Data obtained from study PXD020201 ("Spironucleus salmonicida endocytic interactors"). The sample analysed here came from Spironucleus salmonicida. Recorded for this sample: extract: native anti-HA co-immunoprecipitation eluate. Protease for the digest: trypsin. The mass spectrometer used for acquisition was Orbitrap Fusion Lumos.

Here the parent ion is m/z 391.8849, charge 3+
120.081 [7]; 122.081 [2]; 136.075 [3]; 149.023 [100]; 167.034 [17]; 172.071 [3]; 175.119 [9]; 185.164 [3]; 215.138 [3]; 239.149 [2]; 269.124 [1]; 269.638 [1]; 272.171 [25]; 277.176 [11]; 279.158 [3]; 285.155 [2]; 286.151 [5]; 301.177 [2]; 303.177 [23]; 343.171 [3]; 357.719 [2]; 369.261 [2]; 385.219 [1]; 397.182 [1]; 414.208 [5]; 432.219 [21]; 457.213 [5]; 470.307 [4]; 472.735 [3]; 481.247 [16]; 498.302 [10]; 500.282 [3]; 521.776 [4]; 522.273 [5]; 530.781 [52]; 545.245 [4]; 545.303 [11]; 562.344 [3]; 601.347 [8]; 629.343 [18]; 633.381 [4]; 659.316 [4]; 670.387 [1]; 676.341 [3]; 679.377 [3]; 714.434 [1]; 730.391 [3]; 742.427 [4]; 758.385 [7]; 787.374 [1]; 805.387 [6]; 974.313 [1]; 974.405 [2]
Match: IVREMLEQR, near certain
Mods: none
Molecular formula: C49H88N16O15S
Calculated monoisotopic mass: 1172.6336 Da
Bond coverage: 8 of 8
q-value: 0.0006
From protein: Clathrin heavy chain (SS50377_14164, V6LQ88)
Measured neutral mass: 1172.633 Da
Residues the ladder does not order: none
Ion assignments:
120.081 [7] [?]; 122.081 [2] [?]; 136.075 [3] [?]; 149.023 [100] [?]; 167.034 [17] [?]; 172.071 [3] [?]; 175.119 [9] [y1]; 185.164 [3] [a2]; 215.138 [3] [?]; 239.149 [2] [?]; 269.124 [1] [?]; 269.638 [1] [?]; 272.171 [25] [?]; 277.176 [11] [?]; 279.158 [3] [?]; 285.155 [2] [?]; 286.151 [5] [y2-17]; 301.177 [2] [?]; 303.177 [23] [y2]; 343.171 [3] [?]; 357.719 [2] [?]; 369.261 [2] [b3]; 385.219 [1] [internal VRE]; 397.182 [1] [?]; 414.208 [5] [y3-18]; 432.219 [21] [y3]; 457.213 [5] [?]; 470.307 [4] [a4]; 472.735 [3] [y7-17^2]; 481.247 [16] [y7^2]; 498.302 [10] [b4]; 500.282 [3] [?]; 521.776 [4] [y8-18^2]; 522.273 [5] [y8-17^2]; 530.781 [52] [y8^2]; 545.245 [4] [?]; 545.303 [11] [y4]; 562.344 [3] [?]; 601.347 [8] [a5]; 629.343 [18] [b5]; 633.381 [4] [?]; 659.316 [4] [y5-17]; 670.387 [1] [?]; 676.341 [3] [y5]; 679.377 [3] [?]; 714.434 [1] [a6]; 730.391 [3] [?]; 742.427 [4] [b6]; 758.385 [7] [?]; 787.374 [1] [y6-18]; 805.387 [6] [y6]; 974.313 [1] [?]; 974.405 [2] [?]